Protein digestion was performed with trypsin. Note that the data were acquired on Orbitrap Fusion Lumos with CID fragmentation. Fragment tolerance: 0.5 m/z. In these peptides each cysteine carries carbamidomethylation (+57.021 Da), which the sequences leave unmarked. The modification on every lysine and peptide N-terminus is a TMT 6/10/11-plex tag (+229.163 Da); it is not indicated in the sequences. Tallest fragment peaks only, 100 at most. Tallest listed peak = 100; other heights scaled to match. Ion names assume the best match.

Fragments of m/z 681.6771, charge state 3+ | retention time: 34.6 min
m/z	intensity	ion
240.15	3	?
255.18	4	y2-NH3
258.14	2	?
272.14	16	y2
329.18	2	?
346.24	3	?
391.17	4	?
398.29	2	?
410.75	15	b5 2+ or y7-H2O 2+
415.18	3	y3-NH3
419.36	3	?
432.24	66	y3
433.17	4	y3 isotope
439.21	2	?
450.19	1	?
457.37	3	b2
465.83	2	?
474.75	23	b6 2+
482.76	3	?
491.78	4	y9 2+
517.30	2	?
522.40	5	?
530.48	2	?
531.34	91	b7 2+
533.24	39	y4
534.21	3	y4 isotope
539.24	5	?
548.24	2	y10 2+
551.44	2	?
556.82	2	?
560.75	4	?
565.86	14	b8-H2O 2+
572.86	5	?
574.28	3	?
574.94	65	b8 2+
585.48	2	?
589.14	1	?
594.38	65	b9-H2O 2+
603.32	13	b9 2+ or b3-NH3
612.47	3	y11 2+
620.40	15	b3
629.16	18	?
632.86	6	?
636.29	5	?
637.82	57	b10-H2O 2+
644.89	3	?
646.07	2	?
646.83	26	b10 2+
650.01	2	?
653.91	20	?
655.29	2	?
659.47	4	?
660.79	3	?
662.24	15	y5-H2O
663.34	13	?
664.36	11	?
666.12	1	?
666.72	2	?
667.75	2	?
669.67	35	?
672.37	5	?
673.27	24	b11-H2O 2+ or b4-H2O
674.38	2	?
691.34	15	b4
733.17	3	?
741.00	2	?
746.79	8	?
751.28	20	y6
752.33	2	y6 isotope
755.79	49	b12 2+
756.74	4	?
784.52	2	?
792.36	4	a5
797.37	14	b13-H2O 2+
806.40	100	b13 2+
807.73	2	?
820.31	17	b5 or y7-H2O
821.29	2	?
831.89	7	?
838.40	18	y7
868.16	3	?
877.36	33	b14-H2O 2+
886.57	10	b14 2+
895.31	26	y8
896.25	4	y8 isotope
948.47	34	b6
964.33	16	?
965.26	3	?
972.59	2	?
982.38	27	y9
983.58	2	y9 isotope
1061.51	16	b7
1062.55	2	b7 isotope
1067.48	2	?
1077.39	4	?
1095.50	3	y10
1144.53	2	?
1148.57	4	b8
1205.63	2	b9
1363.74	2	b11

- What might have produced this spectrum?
  NLYAEQLSGSAFTCPR
Estimated confidence: 99%
Next best: none in contention

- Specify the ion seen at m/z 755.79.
  The ion at m/z 755.79 is b12 2+, corresponding to the first 12 residues (NLYAEQLSGSAF), charge 2+.